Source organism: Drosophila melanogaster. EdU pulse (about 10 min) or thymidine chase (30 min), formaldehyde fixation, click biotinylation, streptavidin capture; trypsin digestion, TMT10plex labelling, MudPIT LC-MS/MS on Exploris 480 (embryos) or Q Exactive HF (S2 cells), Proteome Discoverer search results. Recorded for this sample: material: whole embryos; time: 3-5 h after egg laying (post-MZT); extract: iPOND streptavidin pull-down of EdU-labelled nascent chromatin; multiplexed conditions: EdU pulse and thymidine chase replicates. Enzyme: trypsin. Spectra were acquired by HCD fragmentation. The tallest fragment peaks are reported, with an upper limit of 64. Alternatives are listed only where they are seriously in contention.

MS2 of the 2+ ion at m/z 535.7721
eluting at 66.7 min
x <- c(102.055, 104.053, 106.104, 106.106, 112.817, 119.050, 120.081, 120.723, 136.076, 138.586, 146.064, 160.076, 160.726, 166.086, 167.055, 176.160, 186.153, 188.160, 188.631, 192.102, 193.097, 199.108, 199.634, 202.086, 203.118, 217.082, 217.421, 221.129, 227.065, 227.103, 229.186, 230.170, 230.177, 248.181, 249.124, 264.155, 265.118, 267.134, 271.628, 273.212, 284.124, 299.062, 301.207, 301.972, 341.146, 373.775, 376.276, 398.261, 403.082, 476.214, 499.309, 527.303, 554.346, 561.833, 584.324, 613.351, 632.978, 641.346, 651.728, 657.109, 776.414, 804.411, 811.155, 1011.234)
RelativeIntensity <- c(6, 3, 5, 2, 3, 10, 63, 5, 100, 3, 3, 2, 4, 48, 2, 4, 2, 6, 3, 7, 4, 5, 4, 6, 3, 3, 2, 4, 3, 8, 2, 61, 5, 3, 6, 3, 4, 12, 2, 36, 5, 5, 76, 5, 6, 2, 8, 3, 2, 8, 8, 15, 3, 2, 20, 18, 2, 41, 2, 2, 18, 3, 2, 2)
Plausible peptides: {"[TMT6plex]-APEGGYTF": 0.99}
Modifications: a TMT 6/10/11-plex tag on the N-terminus
Share of listed intensity explained: 78%
Backbone bonds with an ion: 7 of 7
Source protein: Importin subunit alpha (Pen, P52295)
Position in protein: 515-522
Organism: Drosophila melanogaster
Precursor neutral mass: 1069.530 Da
Stretches of unproven order: none
Assignments: y1 at 166.086, y2 at 267.134, b1 at 301.207, b2 at 398.261, b3 at 527.303, b4 at 584.324, b5 at 641.346, b6 at 804.411, y2-18 at 249.124, a1 at 273.212, a3 at 499.309, a5 at 613.351, a6 at 776.414, internal-PE-28 at 199.108, internal-PE at 227.103, internal-YT at 265.118, internal-PEG at 284.124, internal-PEGG at 341.146, E immonium at 102.055, F immonium at 120.081, Y immonium at 136.076, cleaved tag at 230.170